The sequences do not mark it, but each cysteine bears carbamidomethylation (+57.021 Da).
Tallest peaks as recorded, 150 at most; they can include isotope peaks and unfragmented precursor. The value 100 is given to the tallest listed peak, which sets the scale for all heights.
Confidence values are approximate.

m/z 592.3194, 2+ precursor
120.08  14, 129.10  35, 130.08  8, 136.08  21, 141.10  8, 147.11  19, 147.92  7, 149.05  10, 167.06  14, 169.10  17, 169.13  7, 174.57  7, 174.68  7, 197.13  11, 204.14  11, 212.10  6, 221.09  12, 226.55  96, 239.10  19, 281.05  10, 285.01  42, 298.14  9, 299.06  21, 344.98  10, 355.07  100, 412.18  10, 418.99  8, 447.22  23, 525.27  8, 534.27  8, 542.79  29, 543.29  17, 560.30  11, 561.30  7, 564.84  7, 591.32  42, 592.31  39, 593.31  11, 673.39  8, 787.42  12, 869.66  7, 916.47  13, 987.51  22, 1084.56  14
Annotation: 147.11 = y1 +K, 204.14 = y2 +G, 447.22 = y5 +GGE, 560.30 = y6 +I, 673.39 = y7 +I, 787.42 = y8 +N, 916.47 = y9 +E, 987.51 = y10 +A, 1084.56 = y11 +P, 542.79 = y11(2+), 197.13 = b2 +VP, 129.10 = y1-18, 130.08 = y1-17, 534.27 = y11-17(2+), 169.13 = a2, 298.14 = int(PAE), 412.18 = int(PAEN), 525.27 = int(PAENI), 543.29 = y11(2+) isotope, 561.30 = y6 isotope
Candidate: VPAENIIGGEGK (confidence 0.99)
PTMs: none; Formula: C51H86N14O18; Cleavages seen: 9 of 11; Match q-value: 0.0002

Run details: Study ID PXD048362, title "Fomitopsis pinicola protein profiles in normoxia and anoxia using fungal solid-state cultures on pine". Sample species: Fomitopsis pinicola. The proteins underwent trypsin digestion. Analysis was carried out on Orbitrap Exploris 480.